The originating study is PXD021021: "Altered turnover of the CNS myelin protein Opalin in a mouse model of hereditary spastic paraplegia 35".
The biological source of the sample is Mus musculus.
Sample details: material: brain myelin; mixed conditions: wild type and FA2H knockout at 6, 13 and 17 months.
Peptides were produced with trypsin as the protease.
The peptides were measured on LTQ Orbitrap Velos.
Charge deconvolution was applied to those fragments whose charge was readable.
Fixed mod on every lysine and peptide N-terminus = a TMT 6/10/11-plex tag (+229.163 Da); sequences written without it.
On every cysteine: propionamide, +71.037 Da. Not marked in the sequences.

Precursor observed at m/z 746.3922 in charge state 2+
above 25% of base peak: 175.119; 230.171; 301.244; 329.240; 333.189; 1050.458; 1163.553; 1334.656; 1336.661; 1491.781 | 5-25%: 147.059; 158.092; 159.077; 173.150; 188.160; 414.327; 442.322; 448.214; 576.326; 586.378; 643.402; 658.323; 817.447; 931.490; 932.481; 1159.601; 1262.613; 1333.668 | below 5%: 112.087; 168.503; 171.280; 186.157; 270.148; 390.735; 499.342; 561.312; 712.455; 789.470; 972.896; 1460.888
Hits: {"VIGSGCNLDSAR": "99%"}
Modified residues: only the fixed ones | Theoretical neutral mass: 1490.7714 Da | Error: -1.1 ppm | Intensity explained: 69% | Bonds covered: 10 of 11 | Residues whose order the peaks leave open: S10-A11
Peaks accounted for: 230.171 = cleaved tag, 333.189 = y3, 329.240 = b1, 1491.781 = prec, 1163.553 = y11, 175.119 = y1, 301.244 = a1, 1050.458 = y10, 442.322 = b2, 158.092 = y1-17, 643.402 = b5, 817.447 = b6, 931.490 = b7, 586.378 = b4, 1159.601 = b9, 414.327 = a2, 448.214 = y4, 658.323 = y6-17, 159.077 = int. SA, 112.087 = R-17 immonium, 499.342 = b3